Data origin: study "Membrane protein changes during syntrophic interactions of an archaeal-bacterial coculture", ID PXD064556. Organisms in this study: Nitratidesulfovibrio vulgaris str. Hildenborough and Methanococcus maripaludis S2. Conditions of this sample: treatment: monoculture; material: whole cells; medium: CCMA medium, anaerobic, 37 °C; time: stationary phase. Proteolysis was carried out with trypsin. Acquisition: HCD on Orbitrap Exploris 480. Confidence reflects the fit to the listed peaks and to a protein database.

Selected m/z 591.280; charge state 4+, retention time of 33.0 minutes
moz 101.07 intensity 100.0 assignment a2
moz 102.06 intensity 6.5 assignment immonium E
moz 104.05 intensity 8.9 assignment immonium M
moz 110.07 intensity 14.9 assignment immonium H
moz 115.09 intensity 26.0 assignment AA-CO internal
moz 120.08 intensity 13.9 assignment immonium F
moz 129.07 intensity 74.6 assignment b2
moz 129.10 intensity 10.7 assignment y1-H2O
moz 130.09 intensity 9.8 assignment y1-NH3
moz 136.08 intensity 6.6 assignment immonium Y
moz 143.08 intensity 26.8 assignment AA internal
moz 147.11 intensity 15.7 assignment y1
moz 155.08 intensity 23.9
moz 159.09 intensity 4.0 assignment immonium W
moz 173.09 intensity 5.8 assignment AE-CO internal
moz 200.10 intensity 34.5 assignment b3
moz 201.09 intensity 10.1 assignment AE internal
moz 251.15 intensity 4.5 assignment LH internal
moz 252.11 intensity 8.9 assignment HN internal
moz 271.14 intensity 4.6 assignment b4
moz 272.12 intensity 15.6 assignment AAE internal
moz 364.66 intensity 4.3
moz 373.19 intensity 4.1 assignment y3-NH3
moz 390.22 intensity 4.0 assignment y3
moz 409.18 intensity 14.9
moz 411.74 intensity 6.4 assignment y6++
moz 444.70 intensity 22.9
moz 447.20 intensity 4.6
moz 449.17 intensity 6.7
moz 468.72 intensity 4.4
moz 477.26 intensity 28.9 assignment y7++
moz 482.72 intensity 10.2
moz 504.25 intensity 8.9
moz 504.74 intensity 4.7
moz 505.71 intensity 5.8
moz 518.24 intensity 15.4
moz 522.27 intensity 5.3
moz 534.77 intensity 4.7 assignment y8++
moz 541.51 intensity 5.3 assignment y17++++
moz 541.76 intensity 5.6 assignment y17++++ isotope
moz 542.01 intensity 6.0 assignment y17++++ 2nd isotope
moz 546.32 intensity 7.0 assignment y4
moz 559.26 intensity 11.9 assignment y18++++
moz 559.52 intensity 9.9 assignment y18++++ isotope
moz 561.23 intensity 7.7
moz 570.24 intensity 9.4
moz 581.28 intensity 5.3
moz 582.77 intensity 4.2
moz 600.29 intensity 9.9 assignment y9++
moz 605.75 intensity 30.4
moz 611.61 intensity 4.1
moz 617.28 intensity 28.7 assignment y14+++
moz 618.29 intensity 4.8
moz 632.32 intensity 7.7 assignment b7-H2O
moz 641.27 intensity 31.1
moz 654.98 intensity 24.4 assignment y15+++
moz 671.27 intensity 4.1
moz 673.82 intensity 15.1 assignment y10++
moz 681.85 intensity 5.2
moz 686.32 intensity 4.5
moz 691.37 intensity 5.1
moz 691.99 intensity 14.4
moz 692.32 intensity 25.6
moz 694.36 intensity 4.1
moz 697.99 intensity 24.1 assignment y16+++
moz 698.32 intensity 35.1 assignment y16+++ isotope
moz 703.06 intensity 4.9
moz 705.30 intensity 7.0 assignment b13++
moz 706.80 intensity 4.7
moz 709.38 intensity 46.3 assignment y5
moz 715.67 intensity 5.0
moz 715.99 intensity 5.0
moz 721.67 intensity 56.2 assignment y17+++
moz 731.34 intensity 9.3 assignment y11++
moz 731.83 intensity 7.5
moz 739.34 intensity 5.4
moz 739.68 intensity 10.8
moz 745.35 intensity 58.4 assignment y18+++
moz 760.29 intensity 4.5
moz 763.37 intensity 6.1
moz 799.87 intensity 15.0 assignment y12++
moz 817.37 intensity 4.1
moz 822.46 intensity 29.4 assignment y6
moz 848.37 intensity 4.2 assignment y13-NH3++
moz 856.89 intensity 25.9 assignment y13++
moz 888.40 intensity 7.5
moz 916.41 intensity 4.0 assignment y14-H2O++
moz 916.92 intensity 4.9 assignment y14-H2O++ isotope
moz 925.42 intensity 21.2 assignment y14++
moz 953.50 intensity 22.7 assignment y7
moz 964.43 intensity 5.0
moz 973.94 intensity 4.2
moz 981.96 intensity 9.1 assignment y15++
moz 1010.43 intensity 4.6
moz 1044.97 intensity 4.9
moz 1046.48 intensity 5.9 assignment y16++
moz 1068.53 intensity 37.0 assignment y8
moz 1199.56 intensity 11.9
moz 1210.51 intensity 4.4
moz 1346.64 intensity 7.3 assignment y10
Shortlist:
1) GAAAELHNHDFMDMIYRGWK: 0.99
Mods: none; Calculated mass: 2361.0783 Da; Matched intensity: 72%; Bonds covered: 17 of 19; Organism: Methanococcus maripaludis; Residues whose order the peaks leave open: G1-A2, G18-W19